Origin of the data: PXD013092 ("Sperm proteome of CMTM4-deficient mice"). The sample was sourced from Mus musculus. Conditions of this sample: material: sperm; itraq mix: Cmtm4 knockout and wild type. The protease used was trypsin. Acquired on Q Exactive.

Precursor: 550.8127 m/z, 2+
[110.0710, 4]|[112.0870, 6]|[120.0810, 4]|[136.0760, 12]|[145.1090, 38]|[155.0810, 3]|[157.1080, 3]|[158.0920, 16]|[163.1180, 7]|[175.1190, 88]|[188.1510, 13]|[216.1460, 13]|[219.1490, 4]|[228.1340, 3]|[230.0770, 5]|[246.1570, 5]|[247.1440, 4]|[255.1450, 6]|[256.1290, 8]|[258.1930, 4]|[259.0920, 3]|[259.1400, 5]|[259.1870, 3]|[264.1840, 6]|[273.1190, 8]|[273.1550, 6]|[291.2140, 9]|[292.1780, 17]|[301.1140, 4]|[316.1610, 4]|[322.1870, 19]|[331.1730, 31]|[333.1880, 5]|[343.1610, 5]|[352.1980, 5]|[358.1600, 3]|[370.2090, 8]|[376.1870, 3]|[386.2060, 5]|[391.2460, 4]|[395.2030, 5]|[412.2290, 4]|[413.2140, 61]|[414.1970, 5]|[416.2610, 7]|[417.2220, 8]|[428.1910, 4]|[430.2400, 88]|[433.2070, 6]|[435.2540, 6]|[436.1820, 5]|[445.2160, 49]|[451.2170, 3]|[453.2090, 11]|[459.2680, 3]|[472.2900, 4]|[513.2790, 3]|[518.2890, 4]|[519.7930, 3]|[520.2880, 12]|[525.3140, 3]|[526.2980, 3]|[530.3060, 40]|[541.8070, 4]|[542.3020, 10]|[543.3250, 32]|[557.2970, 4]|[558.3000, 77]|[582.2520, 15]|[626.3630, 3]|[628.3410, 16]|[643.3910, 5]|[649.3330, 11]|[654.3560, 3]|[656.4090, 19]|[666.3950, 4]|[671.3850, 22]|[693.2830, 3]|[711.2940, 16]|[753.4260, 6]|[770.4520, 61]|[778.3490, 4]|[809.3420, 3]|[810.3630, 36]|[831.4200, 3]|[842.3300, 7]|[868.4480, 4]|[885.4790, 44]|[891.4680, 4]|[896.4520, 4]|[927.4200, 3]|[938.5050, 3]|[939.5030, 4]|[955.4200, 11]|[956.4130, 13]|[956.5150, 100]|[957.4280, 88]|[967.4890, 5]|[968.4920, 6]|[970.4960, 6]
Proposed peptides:
1. [+144.1021]-ADNLIPGTR - 99%
Formula: C44[13C]3H81N14[15N]O15
Mass error: +0.1 ppm
Share of listed intensity explained: 57%
Cleavages seen: 7 of 8
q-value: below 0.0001
Source protein: Inositol-3-phosphate synthase 1 (Isyna1, Q9JHU9)
Location: 192-200
Taxon: Mus musculus
Measured neutral mass: 1099.611 Da
Residues whose order the peaks leave open: G7-T8
Annotation:
y1+	175.12
y4+	430.24
b4+	558.30
y4-NH3+	413.21
y7+	770.45
b3+	445.22
y8+	885.48
a4+	530.31
whole tag	145.11
y5+	543.33
b2+	331.17
b5+	671.39
y6+	656.41
y1-NH3+	158.09
a1+	188.15
b1+	216.15
p-NH3++	542.30
int. PGT	256.13
a3+	417.22
immonium R-NH3	112.09
y7-NH3+	753.43
int. DNL	343.16
a5+	643.39
int. DN	230.08
y2-NH3+	259.14
y3+	333.19
p-H2O++	541.81
y3-NH3+	316.16
b3-NH3+	428.19
y8-NH3+	868.45
y4-H2O+	412.23
int. PG	155.08
y5-NH3+	526.30
y5-H2O+	525.31
int. NL	228.13
y1-H2O+	157.11
b5-NH3+	654.36